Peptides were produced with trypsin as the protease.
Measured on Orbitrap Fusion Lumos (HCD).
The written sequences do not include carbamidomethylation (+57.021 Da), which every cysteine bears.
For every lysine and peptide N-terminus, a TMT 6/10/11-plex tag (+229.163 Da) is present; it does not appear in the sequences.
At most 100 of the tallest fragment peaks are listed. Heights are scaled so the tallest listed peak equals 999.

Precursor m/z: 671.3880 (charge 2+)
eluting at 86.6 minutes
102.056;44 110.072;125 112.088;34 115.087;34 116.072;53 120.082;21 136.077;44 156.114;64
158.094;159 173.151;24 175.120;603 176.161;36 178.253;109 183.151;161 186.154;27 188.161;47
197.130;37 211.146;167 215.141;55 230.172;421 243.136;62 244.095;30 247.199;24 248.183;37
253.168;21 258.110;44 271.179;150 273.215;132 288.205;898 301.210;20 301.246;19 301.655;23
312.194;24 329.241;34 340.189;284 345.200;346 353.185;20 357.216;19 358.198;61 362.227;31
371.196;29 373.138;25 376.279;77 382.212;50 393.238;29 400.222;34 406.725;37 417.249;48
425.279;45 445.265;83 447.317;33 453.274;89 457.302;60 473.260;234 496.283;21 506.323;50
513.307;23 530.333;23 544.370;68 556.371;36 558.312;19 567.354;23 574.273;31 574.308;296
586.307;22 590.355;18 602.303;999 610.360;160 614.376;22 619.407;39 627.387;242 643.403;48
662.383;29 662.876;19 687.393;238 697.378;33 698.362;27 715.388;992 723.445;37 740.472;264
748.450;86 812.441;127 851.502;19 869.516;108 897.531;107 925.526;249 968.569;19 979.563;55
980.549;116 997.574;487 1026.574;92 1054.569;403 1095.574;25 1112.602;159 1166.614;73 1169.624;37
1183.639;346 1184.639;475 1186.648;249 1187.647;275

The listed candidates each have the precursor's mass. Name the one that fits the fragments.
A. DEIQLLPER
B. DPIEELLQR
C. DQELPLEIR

C: DQELPLEIR.

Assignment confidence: high, 99%
Peak identities:
602.303: b(3)
715.388: b(4)
288.205: y(2)
175.120: y(1)
997.574: y(8)
230.172: whole tag
1054.569: b(7)
345.200: b(1)
574.308: a(3)
340.189: int(ELP)
740.472: y(6)
925.526: b(6)
627.387: y(5)
687.393: a(4)
473.260: b(2)
211.146: int(LP)
183.151: int(LP-28)
610.360: y(5)-17
158.094: y(1)-17
271.179: y(2)-17
812.441: b(5)
980.549: y(8)-17
869.516: y(7)
897.531: a(6)
1026.574: a(7)
453.274: int(ELPL)
445.265: a(2)
243.136: int(EL)
215.141: int(EL-28)
979.563: y(8)-18
417.249: y(3)
258.110: int(QE)
102.056: immonium E
723.445: y(6)-17
112.088: immonium R-17
400.222: y(3)-17
697.378: b(4)-18
362.227: y(6)-17^2
371.196: int(QEL)
662.383: precursor-18^2
698.362: b(4)-17
513.307: y(4)-17
530.333: y(4)
353.185: int(QEL-18)
662.876: precursor-17^2
851.502: y(7)-18